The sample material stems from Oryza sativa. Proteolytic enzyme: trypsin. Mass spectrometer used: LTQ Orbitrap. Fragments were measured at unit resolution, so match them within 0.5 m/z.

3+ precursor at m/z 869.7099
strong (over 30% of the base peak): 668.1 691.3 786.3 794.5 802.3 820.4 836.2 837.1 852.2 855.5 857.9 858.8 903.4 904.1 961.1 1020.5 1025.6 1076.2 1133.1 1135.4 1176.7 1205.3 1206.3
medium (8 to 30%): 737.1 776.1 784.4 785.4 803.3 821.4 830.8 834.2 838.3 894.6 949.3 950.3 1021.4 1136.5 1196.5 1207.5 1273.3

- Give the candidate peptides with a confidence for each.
  TPGSNTEDAPSTDKADAEEGQNSTGK, 99%

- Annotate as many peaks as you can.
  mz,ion
836.2,y_25³⁺
903.4,y_18²⁺
820.4,y_8
1205.3,y_24²⁺
802.3,b_8
1020.5,y_10
1133.1,y_22²⁺
794.5,b_16²⁺
961.1,y_19²⁺
1076.2,y_21²⁺
691.3,y_7
668.1,y_13²⁺
1135.4,y_11
1176.7,y_23²⁺
1025.6,y_20²⁺
949.3,y_9
1273.3,b_13
1136.5,y_11 iso1
1021.4,y_10 iso1
894.6,b_18²⁺ or y_18-H2O²⁺
821.4,y_8 iso1
803.3,b_8 iso1
737.1,b_15²⁺
776.1,y_15²⁺